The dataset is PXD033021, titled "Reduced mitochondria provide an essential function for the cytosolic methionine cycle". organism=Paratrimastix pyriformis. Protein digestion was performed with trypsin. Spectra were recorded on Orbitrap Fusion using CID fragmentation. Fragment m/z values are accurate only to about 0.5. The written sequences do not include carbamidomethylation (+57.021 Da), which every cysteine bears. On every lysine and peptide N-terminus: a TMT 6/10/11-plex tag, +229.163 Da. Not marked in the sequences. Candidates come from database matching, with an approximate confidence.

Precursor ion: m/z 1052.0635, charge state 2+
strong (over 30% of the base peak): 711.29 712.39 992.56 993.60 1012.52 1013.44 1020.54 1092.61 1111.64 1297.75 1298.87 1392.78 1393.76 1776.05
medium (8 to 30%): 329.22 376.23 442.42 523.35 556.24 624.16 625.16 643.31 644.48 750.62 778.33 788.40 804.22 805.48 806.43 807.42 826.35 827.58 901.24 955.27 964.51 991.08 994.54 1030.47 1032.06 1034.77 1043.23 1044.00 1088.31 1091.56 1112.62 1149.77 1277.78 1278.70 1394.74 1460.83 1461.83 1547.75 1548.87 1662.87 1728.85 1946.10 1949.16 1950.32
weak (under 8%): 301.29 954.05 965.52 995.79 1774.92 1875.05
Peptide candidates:
- VLNSYWVGQ[Deamidated]DSTFK, probability 95%
Modifications: deamidation on Q9 | Calculated mass: 2102.1090 Da | Bond coverage: 13 of 13 | From protein: Ribosomal protein L15 (PAPYR_7334, A0ABQ8UDB3) | Location: 113-126
Peaks accounted for:
301.29: a1
329.22: b1
376.23: y1
442.42: b2
523.35: y2
556.24: b3
624.16: y3
643.31: b4
644.48: b4 M+1
711.29: y4
712.39: y4 M+1
778.33: a5
788.40: b5-H2O
806.43: b5
826.35: y5
955.27: y6
964.51: a6
992.56: b6
1012.52: y7
1013.44: y7 M+1
1043.23: p-H2O++
1091.56: b7
1111.64: y8
1277.78: b9
1278.70: b9 M+1
1297.75: y9
1392.78: b10
1460.83: y10
1461.83: b11-H2O
1547.75: y11
1774.92: y13